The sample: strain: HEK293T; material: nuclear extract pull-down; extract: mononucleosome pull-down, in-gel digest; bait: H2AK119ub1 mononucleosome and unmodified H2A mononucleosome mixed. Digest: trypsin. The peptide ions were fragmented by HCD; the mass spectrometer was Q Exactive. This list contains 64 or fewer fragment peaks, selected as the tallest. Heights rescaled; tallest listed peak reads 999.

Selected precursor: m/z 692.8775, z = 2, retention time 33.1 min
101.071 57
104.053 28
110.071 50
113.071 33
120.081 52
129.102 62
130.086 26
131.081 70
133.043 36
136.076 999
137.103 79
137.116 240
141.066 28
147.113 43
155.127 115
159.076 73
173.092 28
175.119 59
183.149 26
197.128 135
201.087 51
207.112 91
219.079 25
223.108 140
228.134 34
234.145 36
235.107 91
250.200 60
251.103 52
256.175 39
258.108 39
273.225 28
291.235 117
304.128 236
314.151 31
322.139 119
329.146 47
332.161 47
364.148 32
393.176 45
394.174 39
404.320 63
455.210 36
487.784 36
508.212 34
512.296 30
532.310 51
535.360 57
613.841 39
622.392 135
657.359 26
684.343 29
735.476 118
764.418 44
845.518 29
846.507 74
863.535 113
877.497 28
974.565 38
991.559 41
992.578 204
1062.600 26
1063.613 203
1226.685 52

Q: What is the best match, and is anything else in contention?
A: ASYAEQLSMLK[+8.0142]K[+8.0142]
Estimated confidence: near certain, 99%

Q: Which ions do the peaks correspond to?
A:
imm. Q: 101.071
imm. M: 104.053
a2: 131.081
imm. Y: 136.076
y1-H2O: 137.116
b2-H2O: 141.066
y1: 155.127
b2: 159.076
internal AE-CO: 173.092
internal AE: 201.087
internal YA-CO: 207.112
internal SM: 219.079
internal SY-CO: 223.108
internal YA: 235.107
internal LK[+8.0142]: 250.200
internal SY: 251.103
internal EQ: 258.108
y2-H2O: 273.225
y2: 291.235
b3-H2O: 304.128
internal LSM-H2O: 314.151
b3: 322.139
internal AEQ: 329.146
internal LSM: 332.161
internal YAE: 364.148
b4: 393.176
y3: 404.320
y8-H2O++: 487.784
y9++: 532.310
y4: 535.360
y10++: 613.841
y5: 622.392
y11++: 657.359
y6: 735.476
y7-H2O: 845.518
y7-NH3: 846.507
y7: 863.535
y8-H2O: 974.565
y8: 992.578
y9: 1063.613
y10: 1226.685